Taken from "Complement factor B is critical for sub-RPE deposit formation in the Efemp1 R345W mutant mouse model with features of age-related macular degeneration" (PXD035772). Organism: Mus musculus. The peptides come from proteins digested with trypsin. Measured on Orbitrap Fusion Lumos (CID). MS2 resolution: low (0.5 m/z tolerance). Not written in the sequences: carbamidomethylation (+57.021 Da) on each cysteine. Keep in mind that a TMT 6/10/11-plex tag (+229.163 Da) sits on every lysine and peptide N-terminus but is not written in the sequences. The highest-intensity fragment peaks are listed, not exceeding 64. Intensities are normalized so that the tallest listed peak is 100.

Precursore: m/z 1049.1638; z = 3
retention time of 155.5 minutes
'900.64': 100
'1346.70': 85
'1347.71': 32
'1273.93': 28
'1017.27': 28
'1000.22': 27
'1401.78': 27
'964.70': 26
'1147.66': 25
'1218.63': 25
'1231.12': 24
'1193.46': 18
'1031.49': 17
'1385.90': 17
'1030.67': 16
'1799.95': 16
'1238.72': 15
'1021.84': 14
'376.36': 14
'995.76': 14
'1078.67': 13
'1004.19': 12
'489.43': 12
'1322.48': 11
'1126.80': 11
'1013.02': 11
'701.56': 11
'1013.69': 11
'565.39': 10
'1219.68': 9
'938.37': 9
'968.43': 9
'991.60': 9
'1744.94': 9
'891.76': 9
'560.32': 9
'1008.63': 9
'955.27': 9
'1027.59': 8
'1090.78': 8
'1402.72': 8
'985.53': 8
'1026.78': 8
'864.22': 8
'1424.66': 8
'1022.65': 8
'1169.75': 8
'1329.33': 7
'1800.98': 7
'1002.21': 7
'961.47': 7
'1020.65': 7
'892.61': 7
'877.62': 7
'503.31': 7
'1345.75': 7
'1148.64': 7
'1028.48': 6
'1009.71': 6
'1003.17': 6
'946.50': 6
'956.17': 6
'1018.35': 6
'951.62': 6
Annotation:
376.36	y(1) +K
489.43	y(2) +L
877.62	y(5) +DCI
991.60	y(6) +N
1078.67	y(7) +S
1238.72	y(8) +C
1401.78	y(9) +Y
701.56	y(9)^2
1799.95	y(13)
900.64	y(13)^2
964.70	y(14)^2 +Q
1000.22	y(15)^2 +A
1322.48	y(22)^2
503.31	b(2) +CI
560.32	b(3) +G
961.47	b(7)
1147.66	b(9) +SV
1218.63	b(10) +A
1346.70	b(11) +Q
1744.94	b(15)
1329.33	b(22)^2
1385.90	b(23)^2 +L
891.76	y(13)-18^2
864.22	b(15)-18^2
1020.65	a(8)
1148.64	b(9)+i
1219.68	b(10)+i
1347.71	b(11)+i
1402.72	y(9)+i
1800.98	y(13)+i
Plausible peptides:
1. CIGPGCSSVAQPDSVYCSNDCILK - almost certain, 99%
Molecular formula: C125[13C]8H215N33[15N]2O44S4
Precursor mass error: -1.9 ppm
Intensity explained: 60%
Bonds covered: 13 of 23
Protein's organism: Mus musculus
Precursor neutral mass: 3144.470 Da
Residues the ladder does not order: C1-I2, P4-S7, S8-V9, P12-V15, D20-I22